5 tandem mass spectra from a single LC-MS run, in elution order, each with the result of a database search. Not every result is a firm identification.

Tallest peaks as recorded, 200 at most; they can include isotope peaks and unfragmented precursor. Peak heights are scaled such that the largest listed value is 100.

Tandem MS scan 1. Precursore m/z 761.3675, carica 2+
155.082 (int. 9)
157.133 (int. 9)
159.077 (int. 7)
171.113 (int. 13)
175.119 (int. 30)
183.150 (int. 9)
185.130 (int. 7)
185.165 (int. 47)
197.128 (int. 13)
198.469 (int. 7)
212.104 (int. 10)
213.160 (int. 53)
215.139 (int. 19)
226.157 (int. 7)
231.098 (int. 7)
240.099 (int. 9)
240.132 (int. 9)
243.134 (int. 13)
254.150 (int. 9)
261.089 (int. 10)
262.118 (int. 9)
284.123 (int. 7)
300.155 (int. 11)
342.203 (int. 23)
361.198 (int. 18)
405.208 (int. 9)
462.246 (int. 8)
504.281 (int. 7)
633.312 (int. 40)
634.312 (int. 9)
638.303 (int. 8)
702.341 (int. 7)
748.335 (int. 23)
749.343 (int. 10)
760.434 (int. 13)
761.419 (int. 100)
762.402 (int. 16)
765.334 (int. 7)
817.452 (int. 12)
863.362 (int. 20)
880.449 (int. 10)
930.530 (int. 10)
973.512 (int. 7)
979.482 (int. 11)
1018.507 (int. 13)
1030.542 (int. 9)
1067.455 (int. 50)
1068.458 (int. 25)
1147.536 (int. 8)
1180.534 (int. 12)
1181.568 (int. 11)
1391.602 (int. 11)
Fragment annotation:
  171.113 internal IG
  175.119 y1
  185.165 a2
  213.160 b2
  215.139 internal LE-CO
  243.134 internal LE
  300.155 internal EIG
  342.203 b3
  361.198 y2
  462.246 y3
  633.312 y5
  634.312 y5 13C
  748.335 y6
  749.343 y6 13C
  863.362 y7
  1067.455 y9
  1068.458 y9 13C
  1180.534 y10
Possible identities:
1) VLEIGFDN(+0.98)GNTWR (confidence 0.98)
Molecular formula: C68H100N18O22 | Matched intensity: 51% | Protein's organism: Cupriavidus metallidurans

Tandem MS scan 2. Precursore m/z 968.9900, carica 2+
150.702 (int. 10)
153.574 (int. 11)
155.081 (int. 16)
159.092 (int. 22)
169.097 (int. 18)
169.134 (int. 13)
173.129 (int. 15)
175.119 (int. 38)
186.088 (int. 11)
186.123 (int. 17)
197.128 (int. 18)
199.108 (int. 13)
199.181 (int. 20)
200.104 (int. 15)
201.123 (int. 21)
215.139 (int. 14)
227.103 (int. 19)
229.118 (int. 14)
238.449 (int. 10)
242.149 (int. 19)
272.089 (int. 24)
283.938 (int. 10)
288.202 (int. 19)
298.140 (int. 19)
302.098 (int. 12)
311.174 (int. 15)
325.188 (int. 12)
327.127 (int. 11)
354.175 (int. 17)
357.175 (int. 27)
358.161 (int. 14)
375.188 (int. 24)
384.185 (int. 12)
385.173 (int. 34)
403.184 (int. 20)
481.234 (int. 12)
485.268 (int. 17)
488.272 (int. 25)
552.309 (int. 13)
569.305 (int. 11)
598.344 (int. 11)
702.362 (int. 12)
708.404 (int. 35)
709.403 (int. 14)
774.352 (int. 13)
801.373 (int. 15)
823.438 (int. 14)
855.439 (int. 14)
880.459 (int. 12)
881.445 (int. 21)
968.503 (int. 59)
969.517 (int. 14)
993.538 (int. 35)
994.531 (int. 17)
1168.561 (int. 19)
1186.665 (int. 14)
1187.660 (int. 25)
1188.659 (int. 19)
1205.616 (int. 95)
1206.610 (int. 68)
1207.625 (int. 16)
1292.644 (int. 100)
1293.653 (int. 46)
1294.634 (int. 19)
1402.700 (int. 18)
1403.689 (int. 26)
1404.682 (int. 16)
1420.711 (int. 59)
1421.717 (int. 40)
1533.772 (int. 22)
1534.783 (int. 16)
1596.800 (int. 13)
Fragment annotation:
  173.129 internal SI-CO
  175.119 y1
  201.123 internal SI
  229.118 internal DL
  242.149 internal IQ
  272.089 b3-H2O
  288.202 y2
  375.188 a4
  385.173 b4-H2O
  403.184 b4
  488.272 y9-H2O^2
  708.404 y6
  709.403 y6 13C
  823.438 y7
  880.459 y8
  993.538 y9
  1205.616 y11
  1206.610 y11 13C
  1292.644 y12
  1293.653 y12 13C
  1402.700 y13-H2O
  1403.689 y13-NH3
  1404.682 y13-NH3 13C
  1420.711 y13
  1421.717 y13 13C
Possible identities:
1) SN(+0.98)SIIQSPDLGDVTGYLR at M+1 (confidence 0.90)
Molecular formula: C83H134N22O31 | Matched intensity: 52% | Protein's organism: Cupriavidus metallidurans

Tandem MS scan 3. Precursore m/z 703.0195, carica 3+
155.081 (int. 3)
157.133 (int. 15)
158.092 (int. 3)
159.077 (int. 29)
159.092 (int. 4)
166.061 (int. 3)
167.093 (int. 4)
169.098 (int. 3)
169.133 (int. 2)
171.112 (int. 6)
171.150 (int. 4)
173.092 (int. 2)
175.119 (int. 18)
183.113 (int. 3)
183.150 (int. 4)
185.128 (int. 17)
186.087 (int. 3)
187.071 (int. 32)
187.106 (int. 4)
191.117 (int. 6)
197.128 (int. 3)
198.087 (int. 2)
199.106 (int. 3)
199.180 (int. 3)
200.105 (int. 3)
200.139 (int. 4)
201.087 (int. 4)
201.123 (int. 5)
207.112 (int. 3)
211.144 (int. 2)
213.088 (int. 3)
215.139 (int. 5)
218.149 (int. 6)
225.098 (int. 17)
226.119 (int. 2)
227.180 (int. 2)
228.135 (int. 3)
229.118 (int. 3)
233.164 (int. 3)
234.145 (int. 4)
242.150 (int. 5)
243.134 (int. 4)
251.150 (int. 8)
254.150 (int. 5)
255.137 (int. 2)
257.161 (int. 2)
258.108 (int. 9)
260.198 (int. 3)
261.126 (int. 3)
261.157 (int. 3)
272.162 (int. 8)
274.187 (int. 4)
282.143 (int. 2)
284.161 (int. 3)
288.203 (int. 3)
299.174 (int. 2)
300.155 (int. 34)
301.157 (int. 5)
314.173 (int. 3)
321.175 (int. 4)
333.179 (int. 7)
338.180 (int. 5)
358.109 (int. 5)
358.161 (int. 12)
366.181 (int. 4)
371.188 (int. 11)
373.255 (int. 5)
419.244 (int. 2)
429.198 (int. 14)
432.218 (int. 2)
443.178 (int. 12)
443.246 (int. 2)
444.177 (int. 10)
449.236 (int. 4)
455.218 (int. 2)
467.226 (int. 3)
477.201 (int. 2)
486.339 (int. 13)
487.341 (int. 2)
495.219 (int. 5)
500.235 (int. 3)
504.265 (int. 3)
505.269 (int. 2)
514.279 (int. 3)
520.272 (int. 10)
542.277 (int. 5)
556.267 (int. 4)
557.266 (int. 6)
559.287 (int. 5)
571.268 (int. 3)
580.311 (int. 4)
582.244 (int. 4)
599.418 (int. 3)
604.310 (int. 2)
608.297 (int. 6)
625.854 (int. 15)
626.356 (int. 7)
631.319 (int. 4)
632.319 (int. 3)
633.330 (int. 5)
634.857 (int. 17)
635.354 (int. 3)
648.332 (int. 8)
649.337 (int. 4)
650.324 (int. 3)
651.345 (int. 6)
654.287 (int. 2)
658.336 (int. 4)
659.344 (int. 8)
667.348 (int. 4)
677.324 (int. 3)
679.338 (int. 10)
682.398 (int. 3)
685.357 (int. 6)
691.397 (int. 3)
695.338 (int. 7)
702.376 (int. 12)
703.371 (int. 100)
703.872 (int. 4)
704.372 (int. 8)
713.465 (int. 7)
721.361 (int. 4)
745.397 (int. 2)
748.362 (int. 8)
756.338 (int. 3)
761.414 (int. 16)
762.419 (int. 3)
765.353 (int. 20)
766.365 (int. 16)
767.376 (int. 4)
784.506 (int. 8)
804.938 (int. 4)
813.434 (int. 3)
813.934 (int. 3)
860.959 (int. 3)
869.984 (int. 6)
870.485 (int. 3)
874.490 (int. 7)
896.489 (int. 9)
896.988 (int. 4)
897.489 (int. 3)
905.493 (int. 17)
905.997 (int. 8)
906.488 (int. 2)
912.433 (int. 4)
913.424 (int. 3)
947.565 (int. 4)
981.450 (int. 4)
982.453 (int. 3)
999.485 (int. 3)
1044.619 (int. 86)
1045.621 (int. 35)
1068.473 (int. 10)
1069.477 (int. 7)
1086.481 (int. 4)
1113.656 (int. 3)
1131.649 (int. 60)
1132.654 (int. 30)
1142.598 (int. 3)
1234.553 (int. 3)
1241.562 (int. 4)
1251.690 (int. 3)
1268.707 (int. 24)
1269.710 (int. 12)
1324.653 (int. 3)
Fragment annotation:
  167.093 a1
  234.145 y2
  321.175 y3
  449.236 y4
  500.235 b9^2
  520.272 y5
  648.332 y6
  649.337 y6 13C
  650.324 b6
  721.361 b13-H2O^2
  761.414 y7
  762.419 y7 13C
  765.353 b7
  874.490 y8
  981.450 b9-H2O
  982.453 b9-H2O 13C
  1068.473 b10-H2O
  1069.477 b10-H2O 13C
  1086.481 b10
Possible identities:
1) (+57.02)-HPLSASDFSSFLLQAQSSK (confidence 0.30)
2) H(+57.02)PLSASDFSSFLLQAQSSK (confidence 0.05)
Same sequence; the site is what is uncertain.

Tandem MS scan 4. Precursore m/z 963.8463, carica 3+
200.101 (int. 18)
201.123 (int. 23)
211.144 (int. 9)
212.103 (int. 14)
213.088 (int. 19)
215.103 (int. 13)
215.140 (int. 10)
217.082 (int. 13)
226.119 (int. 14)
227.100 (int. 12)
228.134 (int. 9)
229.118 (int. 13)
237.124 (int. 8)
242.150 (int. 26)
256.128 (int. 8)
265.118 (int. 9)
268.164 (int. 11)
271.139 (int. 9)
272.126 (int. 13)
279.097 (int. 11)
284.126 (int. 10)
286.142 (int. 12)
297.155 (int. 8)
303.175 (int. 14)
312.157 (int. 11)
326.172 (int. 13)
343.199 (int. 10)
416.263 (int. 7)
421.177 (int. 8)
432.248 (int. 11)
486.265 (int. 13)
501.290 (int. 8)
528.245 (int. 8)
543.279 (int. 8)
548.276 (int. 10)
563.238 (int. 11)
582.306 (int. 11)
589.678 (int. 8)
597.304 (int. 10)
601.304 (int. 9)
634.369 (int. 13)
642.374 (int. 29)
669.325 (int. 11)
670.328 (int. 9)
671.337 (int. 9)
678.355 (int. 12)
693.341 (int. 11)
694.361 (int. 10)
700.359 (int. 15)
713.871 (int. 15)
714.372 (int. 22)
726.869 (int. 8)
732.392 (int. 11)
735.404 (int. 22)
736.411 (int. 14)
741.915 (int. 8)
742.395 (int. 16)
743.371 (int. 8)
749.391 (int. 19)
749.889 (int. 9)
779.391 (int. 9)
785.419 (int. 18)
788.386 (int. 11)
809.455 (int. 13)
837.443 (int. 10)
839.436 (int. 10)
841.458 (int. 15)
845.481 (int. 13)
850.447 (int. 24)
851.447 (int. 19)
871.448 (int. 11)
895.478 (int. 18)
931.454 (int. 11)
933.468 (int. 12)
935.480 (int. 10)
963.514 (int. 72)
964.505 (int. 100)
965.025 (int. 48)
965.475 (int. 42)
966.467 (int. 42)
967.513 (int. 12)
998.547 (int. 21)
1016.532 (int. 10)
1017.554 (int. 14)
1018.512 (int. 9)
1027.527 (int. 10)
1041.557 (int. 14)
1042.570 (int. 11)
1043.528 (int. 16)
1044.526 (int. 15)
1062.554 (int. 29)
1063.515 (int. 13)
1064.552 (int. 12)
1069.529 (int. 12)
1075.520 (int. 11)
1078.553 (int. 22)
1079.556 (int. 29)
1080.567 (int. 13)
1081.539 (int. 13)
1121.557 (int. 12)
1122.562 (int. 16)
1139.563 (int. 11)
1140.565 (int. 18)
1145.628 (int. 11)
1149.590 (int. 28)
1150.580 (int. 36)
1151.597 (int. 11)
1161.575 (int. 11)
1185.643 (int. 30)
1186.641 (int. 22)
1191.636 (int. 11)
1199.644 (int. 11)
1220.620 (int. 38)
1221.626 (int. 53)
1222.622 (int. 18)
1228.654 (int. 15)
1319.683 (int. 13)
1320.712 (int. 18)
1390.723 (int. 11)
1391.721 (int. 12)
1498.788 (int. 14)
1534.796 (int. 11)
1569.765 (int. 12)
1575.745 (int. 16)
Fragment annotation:
  242.150 internal AAV
  271.139 internal AQA
  303.175 y2
  416.263 y3
  634.369 y5
  678.355 b12^2
  713.871 b13^2
  714.372 b13^2 13C
  735.404 y6
  736.411 y6 13C
  742.395 b6
  749.391 b14^2
  749.889 b14^2 13C
  841.458 b7
  850.447 y7
  851.447 y7 13C
  965.475 y8
  1043.528 b9
  1044.526 b9 13C
  1064.552 y21-H2O^2
  1078.553 y9
  1079.556 y9 13C
  1080.567 y9 13C2
  1121.557 y22-H2O^2
  1139.563 b10-NH3
  1140.565 b10-NH3 13C
  1149.590 y10
  1220.620 y11
  1221.626 y11 13C
  1222.622 y11 13C2
  1319.683 y12
  1390.723 y13
  1391.721 y13 13C
Possible identities:
1) VRQPFNVN(+0.98)SLAQAAAVAALDDTAFLQR at M+2 (confidence 0.85)
Molecular formula: C127H203N37O40 | Matched intensity: 31% | Protein's organism: Cupriavidus metallidurans

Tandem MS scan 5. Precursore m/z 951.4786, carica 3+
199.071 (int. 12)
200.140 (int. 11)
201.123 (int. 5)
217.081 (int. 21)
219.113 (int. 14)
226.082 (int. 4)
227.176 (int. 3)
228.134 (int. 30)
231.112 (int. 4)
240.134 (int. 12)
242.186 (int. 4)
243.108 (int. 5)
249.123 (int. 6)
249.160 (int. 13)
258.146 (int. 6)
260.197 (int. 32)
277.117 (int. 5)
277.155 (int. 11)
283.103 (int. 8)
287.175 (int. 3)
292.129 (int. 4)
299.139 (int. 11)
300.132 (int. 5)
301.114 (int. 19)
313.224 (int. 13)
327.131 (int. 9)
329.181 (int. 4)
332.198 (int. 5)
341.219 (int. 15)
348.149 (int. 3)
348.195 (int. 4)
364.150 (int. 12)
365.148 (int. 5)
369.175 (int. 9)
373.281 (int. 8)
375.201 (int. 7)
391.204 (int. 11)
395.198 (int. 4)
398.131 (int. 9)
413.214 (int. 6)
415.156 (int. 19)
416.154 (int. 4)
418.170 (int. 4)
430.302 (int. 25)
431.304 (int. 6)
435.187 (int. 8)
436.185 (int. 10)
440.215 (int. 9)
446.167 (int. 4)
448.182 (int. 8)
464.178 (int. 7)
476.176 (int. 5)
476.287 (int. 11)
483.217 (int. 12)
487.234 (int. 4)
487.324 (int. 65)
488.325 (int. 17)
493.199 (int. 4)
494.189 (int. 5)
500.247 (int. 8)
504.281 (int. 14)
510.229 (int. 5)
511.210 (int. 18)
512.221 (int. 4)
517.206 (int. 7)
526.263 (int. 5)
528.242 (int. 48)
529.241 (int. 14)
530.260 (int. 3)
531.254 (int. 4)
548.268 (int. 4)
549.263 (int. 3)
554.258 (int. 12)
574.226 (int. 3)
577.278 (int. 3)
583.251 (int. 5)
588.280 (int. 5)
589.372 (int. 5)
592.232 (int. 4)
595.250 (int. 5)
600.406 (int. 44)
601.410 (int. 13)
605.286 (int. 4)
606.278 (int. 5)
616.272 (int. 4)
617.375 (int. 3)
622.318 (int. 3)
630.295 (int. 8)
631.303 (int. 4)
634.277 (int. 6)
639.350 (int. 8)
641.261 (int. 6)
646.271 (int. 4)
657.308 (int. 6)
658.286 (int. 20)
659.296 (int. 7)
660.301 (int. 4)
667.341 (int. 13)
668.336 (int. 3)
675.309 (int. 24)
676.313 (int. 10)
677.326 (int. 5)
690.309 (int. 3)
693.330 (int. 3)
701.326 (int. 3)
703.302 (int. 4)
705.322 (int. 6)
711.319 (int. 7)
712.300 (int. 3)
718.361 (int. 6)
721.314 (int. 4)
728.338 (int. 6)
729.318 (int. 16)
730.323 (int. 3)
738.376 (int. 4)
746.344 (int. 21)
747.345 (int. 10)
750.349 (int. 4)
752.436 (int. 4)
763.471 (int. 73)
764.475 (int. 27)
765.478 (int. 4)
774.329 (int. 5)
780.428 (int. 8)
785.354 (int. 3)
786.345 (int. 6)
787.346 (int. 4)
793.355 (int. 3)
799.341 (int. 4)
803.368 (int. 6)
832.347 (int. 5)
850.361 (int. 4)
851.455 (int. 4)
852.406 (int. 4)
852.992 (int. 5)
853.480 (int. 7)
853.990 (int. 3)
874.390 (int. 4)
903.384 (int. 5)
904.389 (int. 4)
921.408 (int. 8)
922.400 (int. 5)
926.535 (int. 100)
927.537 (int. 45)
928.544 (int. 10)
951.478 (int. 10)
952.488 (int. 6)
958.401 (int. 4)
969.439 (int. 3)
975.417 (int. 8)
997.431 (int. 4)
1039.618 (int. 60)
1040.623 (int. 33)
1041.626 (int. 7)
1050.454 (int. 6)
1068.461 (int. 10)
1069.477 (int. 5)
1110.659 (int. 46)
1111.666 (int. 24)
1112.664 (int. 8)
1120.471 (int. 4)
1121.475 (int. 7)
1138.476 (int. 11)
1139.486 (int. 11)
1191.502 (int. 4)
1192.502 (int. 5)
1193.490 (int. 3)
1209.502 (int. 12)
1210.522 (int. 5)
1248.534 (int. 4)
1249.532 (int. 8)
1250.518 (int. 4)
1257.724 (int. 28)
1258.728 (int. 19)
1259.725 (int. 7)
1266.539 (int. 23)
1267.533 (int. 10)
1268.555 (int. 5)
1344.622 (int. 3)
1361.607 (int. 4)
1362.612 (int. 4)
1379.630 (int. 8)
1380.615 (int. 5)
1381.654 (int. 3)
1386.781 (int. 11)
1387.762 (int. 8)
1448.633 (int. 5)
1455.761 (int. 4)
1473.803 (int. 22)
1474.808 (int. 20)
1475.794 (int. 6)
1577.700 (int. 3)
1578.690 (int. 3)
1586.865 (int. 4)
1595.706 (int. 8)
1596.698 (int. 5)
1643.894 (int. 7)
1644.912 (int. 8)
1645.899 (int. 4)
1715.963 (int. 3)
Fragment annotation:
  199.071 internal SE-H2O
  200.140 internal NL-CO
  201.123 internal LS
  217.081 internal SE
  219.113 internal FA
  227.176 internal II
  228.134 internal NL
  240.134 internal GLS-H2O
  242.186 y2-H2O
  243.108 internal QN
  249.123 internal EF-CO
  249.160 internal LY-CO
  258.146 internal GLS
  260.197 y2
  277.117 internal EF
  277.155 internal LY
  283.103 b3-H2O
  292.129 internal GYA
  299.139 internal YY-CO
  300.132 internal GQN
  301.114 b3
  327.131 internal YY
  329.181 internal AGLS
  332.198 internal LFA
  341.219 internal IGGI
  364.150 internal SEF
  373.281 y3
  375.201 internal NLF
  398.131 b4-NH3
  413.214 internal GQNL
  415.156 b4
  430.302 y4
  431.304 y4 13C
  435.187 internal SEFA
  440.215 internal LYY
  487.324 y5
  488.325 y5 13C
  500.247 a5
  510.229 b5-H2O
  511.210 b5-NH3
  528.242 b5
  529.241 b5 13C
  600.406 y6
  601.410 y6 13C
  658.286 b6-NH3
  675.309 b6
  676.313 b6 13C
  728.338 b7-H2O
  729.318 b7-NH3
  730.323 b7-NH3 13C
  746.344 b7
  747.345 b7 13C
  763.471 y7
  764.475 y7 13C
  765.478 y7 13C2
  785.354 b8-H2O
  786.345 b8-NH3
  787.346 b8-NH3 13C
  803.368 b8
  926.535 y8
  927.537 y8 13C
  928.544 y8 13C2
  951.478 parent^3
  975.417 b10
  1039.618 y9
  1040.623 y9 13C
  1041.626 y9 13C2
  1110.659 y10
  1111.666 y10 13C
  1112.664 y10 13C2
  1120.471 b11-H2O
  1138.476 b11
  1139.486 b11 13C
  1191.502 b12-H2O
  1192.502 b12-H2O 13C
  1248.534 b13-H2O
  1257.724 y11
  1258.728 y11 13C
  1259.725 y11 13C2
  1266.539 b13
  1267.533 b13 13C
  1361.607 b14-H2O
  1362.612 b14-H2O 13C
  1379.630 b14
  1448.633 b15-H2O
  1473.803 y13
  1474.808 y13 13C
  1577.700 b16-H2O
  1578.690 b16-H2O 13C
  1595.706 b16
  1596.698 b16 13C
  1643.894 y15
Possible identities:
1) DGQNLFAGN(+0.98)GYAGLSEFALYYIGGIIK (confidence 0.95)
Molecular formula: C133H194N30O40 | Matched intensity: 70% | Protein's organism: Cupriavidus metallidurans

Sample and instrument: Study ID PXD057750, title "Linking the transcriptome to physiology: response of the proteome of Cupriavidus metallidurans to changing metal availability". The material is from Cupriavidus metallidurans CH34. Recorded for this sample: medium: Tris-buffered mineral salt medium with sodium gluconate. Cleaved with trypsin. Acquired on Orbitrap Exploris 480 with HCD.